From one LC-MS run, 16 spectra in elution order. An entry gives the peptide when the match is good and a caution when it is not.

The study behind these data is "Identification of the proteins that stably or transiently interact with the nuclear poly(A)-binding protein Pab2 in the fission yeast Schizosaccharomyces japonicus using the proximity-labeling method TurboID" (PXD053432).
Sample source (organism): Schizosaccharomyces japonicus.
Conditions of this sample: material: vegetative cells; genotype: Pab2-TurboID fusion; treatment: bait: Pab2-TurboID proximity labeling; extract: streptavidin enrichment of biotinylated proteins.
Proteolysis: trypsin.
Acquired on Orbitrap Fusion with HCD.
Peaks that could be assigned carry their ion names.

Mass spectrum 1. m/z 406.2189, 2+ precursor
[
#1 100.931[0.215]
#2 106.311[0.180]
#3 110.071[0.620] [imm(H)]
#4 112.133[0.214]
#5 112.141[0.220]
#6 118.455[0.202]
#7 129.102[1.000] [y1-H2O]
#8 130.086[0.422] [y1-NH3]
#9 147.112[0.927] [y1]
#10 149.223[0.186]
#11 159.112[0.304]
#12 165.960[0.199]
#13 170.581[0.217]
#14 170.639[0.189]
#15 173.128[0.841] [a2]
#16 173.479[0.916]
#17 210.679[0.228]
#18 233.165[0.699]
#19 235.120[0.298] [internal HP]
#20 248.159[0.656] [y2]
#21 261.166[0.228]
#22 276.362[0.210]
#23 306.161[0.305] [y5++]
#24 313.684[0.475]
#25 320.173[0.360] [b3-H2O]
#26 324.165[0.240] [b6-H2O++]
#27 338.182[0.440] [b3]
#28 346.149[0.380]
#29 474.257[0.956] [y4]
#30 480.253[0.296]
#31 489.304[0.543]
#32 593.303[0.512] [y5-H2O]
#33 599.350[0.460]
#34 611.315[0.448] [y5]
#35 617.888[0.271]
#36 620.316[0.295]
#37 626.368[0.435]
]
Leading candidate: SIHPETK
Assignment confidence: likely, 65%
Other possibilities: other, unlikely, 35%

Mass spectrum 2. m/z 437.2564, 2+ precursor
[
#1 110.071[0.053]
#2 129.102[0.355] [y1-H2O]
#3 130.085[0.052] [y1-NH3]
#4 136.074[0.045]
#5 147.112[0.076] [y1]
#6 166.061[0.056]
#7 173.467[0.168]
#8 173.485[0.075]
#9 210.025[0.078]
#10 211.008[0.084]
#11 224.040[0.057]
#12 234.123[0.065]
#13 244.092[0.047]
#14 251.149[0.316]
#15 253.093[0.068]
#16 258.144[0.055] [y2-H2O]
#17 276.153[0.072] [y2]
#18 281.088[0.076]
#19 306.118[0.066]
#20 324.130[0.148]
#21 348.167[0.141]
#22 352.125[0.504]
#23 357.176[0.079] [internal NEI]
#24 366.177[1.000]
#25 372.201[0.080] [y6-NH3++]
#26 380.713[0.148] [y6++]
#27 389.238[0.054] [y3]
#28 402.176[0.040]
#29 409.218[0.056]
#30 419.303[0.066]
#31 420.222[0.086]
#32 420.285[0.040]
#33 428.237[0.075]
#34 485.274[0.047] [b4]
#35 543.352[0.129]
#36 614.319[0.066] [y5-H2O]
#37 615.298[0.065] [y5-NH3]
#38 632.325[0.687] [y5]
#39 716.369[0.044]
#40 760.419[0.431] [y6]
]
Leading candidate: IKNEIEK
Assignment confidence: probable, 90%
Other possibilities: none found

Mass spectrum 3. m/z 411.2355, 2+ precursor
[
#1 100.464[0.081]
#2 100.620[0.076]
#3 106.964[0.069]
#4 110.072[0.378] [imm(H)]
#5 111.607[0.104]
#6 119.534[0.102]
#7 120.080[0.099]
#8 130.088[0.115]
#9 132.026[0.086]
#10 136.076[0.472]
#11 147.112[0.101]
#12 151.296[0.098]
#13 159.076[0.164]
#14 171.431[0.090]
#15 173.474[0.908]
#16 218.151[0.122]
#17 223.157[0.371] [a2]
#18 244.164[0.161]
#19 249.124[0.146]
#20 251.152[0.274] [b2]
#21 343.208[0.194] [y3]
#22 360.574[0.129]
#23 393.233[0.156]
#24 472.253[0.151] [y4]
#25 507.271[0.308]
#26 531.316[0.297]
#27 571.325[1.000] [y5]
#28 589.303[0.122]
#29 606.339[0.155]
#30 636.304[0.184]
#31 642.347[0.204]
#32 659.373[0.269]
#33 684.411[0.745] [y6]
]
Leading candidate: HLVEAPR
Assignment confidence: likely, 75%
Other possibilities: other, unlikely, 25%

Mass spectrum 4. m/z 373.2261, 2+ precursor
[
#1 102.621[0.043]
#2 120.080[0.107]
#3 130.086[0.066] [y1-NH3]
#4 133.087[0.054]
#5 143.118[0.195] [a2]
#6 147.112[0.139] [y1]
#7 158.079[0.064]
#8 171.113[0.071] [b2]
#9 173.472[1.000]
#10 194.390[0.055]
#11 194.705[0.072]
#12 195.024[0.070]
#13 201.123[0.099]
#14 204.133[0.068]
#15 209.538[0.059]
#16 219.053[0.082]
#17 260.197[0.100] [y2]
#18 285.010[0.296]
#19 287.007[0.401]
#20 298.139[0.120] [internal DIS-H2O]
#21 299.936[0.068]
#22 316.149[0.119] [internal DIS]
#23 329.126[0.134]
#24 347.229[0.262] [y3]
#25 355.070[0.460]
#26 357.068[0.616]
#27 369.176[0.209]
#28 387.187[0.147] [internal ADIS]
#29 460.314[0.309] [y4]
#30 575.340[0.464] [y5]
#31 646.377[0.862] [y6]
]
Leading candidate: VADISLK
Assignment confidence: confident, 98%
Other possibilities: none found

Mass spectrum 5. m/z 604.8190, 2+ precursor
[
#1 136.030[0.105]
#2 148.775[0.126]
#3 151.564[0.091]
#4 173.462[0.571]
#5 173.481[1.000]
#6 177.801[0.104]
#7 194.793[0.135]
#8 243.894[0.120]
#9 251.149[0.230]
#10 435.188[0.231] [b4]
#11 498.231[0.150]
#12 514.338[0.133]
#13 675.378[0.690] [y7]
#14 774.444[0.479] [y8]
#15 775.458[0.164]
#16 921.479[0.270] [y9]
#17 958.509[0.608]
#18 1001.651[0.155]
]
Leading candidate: SSIM(+15.99)VATAVASR
Assignment confidence: probable, 90%
Other possibilities: none found

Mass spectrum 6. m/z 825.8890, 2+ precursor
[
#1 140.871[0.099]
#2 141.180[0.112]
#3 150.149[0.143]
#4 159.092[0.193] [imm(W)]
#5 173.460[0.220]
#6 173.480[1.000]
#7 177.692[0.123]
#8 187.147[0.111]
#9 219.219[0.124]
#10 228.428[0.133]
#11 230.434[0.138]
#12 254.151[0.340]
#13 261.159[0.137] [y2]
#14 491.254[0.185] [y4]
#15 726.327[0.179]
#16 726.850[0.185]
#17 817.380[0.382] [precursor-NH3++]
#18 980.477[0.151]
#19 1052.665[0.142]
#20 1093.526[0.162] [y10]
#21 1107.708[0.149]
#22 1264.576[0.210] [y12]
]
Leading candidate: SLWGNNSTTQATENK
Assignment confidence: probable, 85%
Other possibilities: other, unlikely, 15%

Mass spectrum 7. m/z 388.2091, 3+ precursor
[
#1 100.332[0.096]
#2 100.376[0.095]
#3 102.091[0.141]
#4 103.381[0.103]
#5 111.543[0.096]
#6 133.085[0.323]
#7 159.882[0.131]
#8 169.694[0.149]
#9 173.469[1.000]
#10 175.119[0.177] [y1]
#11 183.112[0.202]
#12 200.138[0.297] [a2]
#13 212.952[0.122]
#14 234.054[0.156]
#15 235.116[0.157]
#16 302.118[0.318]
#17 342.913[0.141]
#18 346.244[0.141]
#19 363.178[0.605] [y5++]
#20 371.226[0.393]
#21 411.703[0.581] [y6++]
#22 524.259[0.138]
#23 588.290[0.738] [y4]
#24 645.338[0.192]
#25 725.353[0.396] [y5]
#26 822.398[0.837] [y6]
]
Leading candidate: LNIPHEFHR
Assignment confidence: probable, 85%
Other possibilities: other, unlikely, 15%

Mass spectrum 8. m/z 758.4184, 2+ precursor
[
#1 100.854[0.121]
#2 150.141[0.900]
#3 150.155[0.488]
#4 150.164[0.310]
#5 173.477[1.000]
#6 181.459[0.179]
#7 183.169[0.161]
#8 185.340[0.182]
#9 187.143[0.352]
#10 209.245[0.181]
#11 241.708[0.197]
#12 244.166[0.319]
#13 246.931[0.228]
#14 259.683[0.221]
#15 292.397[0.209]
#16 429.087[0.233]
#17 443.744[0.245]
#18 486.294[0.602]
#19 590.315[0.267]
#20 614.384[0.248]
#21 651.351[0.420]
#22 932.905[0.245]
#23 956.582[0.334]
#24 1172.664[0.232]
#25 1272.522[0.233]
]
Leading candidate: no confident match

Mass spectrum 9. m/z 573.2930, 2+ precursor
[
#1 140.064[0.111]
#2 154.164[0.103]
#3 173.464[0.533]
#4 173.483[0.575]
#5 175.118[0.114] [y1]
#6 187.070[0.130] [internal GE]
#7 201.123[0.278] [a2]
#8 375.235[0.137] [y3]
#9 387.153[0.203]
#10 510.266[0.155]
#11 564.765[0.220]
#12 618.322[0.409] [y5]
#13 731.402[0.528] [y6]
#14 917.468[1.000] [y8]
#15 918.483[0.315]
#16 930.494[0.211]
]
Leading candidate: EVGELENSLR
Assignment confidence: probable, 95%
Other possibilities: none found

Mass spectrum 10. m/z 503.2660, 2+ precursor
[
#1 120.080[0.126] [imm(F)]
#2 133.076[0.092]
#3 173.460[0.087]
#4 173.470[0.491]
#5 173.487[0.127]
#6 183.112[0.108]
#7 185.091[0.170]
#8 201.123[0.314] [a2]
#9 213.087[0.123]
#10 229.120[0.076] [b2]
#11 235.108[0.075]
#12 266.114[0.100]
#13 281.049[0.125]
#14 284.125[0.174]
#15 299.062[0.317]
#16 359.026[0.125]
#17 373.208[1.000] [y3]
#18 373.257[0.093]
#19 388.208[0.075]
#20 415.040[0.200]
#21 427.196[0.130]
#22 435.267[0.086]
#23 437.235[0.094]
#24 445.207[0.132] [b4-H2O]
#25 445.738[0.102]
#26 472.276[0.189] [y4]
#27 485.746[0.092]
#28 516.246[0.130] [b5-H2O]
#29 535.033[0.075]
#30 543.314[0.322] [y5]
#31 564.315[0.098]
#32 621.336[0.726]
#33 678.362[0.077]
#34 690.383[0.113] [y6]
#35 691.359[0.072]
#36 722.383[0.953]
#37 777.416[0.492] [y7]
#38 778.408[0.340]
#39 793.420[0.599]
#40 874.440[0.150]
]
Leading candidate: EVSFAVPEK
Assignment confidence: probable, 95%
Other possibilities: none found

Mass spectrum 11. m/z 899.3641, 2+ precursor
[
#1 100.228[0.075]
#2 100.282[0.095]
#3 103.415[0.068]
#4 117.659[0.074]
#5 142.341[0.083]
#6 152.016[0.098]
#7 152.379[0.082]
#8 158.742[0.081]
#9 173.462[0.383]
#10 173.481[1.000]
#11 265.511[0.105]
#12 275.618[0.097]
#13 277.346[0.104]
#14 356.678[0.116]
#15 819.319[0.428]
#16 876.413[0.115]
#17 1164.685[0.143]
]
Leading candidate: unassigned

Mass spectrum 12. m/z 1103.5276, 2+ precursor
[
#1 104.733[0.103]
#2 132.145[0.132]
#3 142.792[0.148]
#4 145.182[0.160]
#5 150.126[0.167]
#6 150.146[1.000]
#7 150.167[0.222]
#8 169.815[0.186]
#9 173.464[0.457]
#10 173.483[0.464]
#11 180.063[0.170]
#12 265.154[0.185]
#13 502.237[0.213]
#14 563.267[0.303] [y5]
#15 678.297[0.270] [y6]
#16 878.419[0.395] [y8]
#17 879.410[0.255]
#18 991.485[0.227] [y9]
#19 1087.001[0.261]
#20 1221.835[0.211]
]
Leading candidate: INTANATQNSEALSLDTGEEK
Assignment confidence: possible, 60%
Other possibilities: other, possible, 40%

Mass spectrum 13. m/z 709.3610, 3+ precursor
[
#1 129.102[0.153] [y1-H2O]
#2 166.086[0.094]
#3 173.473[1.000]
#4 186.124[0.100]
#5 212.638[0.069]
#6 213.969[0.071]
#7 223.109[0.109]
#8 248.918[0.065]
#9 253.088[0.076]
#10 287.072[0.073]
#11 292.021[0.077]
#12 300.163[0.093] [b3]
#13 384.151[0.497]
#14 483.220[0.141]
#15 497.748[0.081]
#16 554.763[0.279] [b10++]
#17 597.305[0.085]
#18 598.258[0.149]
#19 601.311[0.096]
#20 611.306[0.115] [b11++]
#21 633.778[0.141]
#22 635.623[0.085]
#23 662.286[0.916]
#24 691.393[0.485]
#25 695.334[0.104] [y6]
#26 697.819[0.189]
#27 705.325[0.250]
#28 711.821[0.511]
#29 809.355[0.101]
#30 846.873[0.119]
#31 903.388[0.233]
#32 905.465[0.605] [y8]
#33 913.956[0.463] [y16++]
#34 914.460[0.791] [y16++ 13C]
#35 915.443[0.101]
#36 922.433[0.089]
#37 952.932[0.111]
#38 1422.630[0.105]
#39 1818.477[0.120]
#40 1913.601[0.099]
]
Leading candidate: NGKPVSSWHDIPLYANAEK
Assignment confidence: possible, 60%
Other possibilities: other, possible, 40%

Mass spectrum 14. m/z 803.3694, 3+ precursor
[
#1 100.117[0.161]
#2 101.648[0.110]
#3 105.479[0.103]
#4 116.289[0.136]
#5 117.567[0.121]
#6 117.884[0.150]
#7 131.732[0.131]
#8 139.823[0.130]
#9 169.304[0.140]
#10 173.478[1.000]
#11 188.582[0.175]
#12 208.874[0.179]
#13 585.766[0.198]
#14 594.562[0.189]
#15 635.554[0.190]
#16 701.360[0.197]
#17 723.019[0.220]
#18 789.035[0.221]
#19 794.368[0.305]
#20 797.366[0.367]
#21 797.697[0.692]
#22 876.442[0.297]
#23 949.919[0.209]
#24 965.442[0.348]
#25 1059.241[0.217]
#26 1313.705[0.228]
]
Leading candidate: unidentified

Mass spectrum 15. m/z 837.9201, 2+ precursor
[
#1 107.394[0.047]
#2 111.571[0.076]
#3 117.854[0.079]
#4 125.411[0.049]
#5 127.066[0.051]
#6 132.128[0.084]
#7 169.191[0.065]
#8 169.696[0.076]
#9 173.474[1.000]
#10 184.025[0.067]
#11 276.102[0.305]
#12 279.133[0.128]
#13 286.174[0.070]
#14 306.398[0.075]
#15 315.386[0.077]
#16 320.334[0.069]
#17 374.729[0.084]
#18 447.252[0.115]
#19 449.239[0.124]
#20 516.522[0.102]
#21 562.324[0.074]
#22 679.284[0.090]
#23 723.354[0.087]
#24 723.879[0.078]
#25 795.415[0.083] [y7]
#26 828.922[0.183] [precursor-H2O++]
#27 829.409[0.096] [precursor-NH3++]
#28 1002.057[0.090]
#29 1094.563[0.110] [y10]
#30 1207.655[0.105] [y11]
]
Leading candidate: DNHTIGELGSEYVLK
Assignment confidence: possible, 60%
Other possibilities: other, possible, 40%

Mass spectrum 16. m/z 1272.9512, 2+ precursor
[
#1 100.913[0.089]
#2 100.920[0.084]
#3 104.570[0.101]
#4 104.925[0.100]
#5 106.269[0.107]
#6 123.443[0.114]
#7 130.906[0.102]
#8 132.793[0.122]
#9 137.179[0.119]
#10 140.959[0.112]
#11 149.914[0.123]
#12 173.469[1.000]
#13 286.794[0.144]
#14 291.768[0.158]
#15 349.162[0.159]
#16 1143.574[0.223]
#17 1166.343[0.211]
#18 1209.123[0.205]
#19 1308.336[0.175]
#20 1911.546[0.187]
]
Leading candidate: unidentified